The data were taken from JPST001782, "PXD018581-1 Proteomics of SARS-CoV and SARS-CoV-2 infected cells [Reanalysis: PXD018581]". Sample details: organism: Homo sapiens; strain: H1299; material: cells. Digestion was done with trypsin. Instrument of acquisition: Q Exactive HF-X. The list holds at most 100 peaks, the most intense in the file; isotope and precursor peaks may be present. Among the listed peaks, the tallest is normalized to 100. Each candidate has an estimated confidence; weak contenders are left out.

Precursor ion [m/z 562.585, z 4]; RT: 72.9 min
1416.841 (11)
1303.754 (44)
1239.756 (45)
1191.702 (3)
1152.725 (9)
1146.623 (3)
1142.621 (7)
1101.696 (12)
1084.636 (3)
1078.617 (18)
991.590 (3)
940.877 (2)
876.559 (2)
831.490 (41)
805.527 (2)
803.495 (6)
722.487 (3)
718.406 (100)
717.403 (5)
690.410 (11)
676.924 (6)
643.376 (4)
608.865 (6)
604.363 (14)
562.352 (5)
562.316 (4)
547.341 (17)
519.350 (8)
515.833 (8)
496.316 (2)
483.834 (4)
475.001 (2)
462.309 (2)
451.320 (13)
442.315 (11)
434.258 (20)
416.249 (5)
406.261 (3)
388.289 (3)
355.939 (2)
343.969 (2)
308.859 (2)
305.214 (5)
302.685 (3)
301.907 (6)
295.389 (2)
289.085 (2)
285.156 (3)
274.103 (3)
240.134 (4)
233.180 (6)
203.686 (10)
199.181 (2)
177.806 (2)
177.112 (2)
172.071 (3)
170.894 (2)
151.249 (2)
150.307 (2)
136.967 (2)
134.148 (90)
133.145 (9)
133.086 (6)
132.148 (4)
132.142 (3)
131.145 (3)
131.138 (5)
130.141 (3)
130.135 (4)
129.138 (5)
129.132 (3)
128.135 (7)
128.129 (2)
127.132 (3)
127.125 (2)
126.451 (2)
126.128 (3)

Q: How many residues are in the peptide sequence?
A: It has 12 residues.

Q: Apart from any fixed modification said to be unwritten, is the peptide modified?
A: Yes; a TMTpro tag on the N-terminus, oxidation on M10, a TMTpro tag on K11 and a TMTpro tag on K12.

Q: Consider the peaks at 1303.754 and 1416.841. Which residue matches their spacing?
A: The spacing comes out at 113.087. That corresponds to leucine or isoleucine (L/I), residue mass 113.084.

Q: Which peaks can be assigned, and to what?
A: 451.320 y1 | 442.315 y2 2+ | 515.833 y3 2+ | 1101.696 y4 | 608.865 y5 2+ | 1303.754 y6 | 1416.841 y7 | 434.258 b1 | 547.341 b2 | 604.363 b3 | 718.406 b4 | 831.490 b5 | 1146.623 b8 | 483.834 y3-CH4SO 2+ | 1152.725 y5-CH4SO | 1239.756 y6-CH4SO | 643.376 y6-H2O 2+ | 406.261 a1 | 519.350 a2 | 690.410 a4 | 803.495 a5 | 172.071 int GN | 274.103 int SDA | 285.156 int IGN | 305.214 tag ion | 126.128 reporter | 127.125 reporter | 127.132 reporter | 128.129 reporter | 128.135 reporter | 129.132 reporter | 129.138 reporter | 130.135 reporter | 130.141 reporter | 131.138 reporter | 131.145 reporter | 132.142 reporter | 132.148 reporter | 133.145 reporter | 134.148 reporter

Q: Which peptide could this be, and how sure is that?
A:
* (+304.21)-EIGNIISDAM(+15.99)K(+304.21)K(+304.21): 99%